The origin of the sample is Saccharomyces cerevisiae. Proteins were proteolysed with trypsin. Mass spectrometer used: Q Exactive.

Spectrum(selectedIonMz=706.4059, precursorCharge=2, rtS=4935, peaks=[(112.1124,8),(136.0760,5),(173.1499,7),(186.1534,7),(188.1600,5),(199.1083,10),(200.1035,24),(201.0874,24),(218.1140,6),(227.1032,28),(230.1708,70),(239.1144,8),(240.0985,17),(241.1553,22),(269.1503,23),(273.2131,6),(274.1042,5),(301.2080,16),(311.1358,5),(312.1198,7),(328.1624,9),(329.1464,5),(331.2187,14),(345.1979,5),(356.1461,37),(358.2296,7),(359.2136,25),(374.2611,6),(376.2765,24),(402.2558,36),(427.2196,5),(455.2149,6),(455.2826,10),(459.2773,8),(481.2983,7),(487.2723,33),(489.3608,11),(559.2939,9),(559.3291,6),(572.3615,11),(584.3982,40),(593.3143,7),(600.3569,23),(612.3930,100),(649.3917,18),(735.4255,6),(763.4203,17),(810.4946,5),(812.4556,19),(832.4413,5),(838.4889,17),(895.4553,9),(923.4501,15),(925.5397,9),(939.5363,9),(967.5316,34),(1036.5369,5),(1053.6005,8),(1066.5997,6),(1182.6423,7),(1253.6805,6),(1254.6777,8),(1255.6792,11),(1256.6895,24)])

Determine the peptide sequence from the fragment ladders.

Precursor at m/z 706.4059 and 2+, hence neutral mass 1410.797 Da.

Start at 19.018 (water plus a proton) and follow the y series from the C-terminus:
y1 376.2765: +357.2587 = K(+229.16)
y2 489.3608: +113.0843 = L/I
y3 649.3917: +160.0309 = C(+57.02)
y4 812.4556: +163.0639 = Y
y5 925.5397: +113.0841 = L/I
y6 1053.6005: +128.0608 = Q
From: last y ion; to: whole peptide (MH+); difference: 358.20 = E with the terminal +229.16

Stepping through the b ions from the N-terminus, beginning from a proton (1.007):
b1 359.2136: +358.2063 = E with the terminal +229.16
b2 487.2723: +128.0587 = Q
b3 600.3569: +113.0846 = L/I
b4 763.4203: +163.0634 = Y
b5 923.4501: +160.0298 = C(+57.02)
b6 1036.5369: +113.0868 = L/I
End of the b ladder to MH+ - H2O: 357.26 = K(+229.16)

Answer: the peptide is [TMT6plex]-EQLYC[Carbamidomethyl]LK[TMT6plex], with calculated mass 1410.795 Da. The ladders do not distinguish L from I.

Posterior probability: 99%
Identified fragments: 230.1708 is intact tag; 487.2723 is b2; 359.2136 is b1; 376.2765 is y1; 600.3569 is b3; 812.4556 is y4; 649.3917 is y3; 763.4203 is b4; 923.4501 is b5; 331.2187 is a1; 572.3615 is a3; 489.3608 is y2; 895.4553 is a5; 925.5397 is y5; 459.2773 is a2; 1053.6005 is y6; 735.4255 is a4; 136.0760 is immonium Y; 1036.5369 is b6